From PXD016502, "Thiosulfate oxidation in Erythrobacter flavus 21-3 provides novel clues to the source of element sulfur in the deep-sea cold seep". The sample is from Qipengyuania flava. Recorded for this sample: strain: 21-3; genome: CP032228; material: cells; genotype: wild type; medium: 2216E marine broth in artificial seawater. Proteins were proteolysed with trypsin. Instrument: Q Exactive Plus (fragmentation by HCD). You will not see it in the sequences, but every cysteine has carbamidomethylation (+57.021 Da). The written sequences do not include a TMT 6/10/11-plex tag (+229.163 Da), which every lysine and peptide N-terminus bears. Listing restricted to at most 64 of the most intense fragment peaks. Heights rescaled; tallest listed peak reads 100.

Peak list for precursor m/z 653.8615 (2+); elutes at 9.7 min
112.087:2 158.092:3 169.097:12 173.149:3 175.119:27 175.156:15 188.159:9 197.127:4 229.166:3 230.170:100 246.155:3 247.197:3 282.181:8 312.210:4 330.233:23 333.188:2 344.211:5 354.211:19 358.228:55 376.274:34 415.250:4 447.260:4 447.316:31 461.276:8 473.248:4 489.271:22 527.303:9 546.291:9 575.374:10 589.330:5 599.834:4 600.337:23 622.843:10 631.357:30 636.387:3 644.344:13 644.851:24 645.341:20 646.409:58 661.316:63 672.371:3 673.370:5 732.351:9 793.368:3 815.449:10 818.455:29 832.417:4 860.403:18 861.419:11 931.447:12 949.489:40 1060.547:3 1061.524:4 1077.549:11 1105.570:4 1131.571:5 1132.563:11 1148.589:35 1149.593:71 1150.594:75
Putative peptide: QMGDAQAK
Confidence: 99%
Alternative assignments: none
PTMs: only the fixed ones | Chemical formula: C49[13C]8H97N13[15N]2O17S | Calculated monoisotopic mass: 1305.7117 Da | Precursor mass error: -2.5 ppm | Share of listed intensity explained: 54% | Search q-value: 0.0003 | Neutral mass: 1305.708 Da | Residues whose order the peaks leave open: none
Fragment assignments:
112.087 2 unassigned
158.092 3 unassigned
169.097 12 unassigned
173.149 3 unassigned
175.119 27 unassigned
175.156 15 unassigned
188.159 9 unassigned
197.127 4 unassigned
229.166 3 unassigned
230.170 100 cleaved tag
246.155 3 unassigned
247.197 3 unassigned
282.181 8 unassigned
312.210 4 unassigned
330.233 23 a1
333.188 2 unassigned
344.211 5 unassigned
354.211 19 unassigned
358.228 55 b1
376.274 34 y1
415.250 4 unassigned
447.260 4 unassigned
447.316 31 y2
461.276 8 a2
473.248 4 unassigned
489.271 22 b2
527.303 9 unassigned
546.291 9 b3
575.374 10 y3
589.330 5 unassigned
599.834 4 unassigned
600.337 23 unassigned
622.843 10 unassigned
631.357 30 unassigned
636.387 3 unassigned
644.344 13 unassigned
644.851 24 parent-H2O++
645.341 20 parent-NH3++
646.409 58 y4
661.316 63 b4
672.371 3 unassigned
673.370 5 unassigned
732.351 9 b5
793.368 3 unassigned
815.449 10 unassigned
818.455 29 y6
832.417 4 a6
860.403 18 b6
861.419 11 unassigned
931.447 12 b7
949.489 40 y7
1060.547 3 unassigned
1061.524 4 unassigned
1077.549 11 unassigned
1105.570 4 unassigned
1131.571 5 unassigned
1132.563 11 unassigned
1148.589 35 unassigned
1149.593 71 unassigned
1150.594 75 unassigned